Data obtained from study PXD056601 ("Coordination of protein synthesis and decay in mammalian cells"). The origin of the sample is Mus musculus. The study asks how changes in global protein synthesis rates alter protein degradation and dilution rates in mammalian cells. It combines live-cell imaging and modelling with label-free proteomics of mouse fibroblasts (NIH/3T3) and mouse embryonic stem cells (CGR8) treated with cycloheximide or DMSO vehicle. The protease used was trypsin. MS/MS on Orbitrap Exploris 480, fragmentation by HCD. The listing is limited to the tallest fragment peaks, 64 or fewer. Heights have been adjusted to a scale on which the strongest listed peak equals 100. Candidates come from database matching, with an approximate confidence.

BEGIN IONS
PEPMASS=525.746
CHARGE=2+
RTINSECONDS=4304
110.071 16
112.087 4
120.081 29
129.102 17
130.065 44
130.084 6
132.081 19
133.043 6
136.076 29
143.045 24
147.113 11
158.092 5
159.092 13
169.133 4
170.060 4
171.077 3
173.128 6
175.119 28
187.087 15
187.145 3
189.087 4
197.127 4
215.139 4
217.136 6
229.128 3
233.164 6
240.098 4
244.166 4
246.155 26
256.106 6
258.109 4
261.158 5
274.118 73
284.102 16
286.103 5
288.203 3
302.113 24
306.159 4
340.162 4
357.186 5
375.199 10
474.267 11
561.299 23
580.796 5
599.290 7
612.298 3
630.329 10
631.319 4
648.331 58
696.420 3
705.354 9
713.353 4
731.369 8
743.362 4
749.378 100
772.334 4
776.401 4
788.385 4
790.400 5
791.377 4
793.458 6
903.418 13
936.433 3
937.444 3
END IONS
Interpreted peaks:
175.119 y_1
246.155 y_2
375.199 y_3
474.267 y_4
561.299 y_5
648.331 y_6
749.378 y_7
302.113 b_2
158.092 y_1-NH3
229.128 y_2-NH3
357.186 y_3-H2O
731.369 y_7-H2O
284.102 b_2-H2O
274.118 a_2
171.077 int TS-H2O
189.087 int TS
112.087 imm. R-NH3
159.092 imm. W
Peptide call: DWTSSVEAR
ID confidence: 99%
Next best: none
Modifications: none | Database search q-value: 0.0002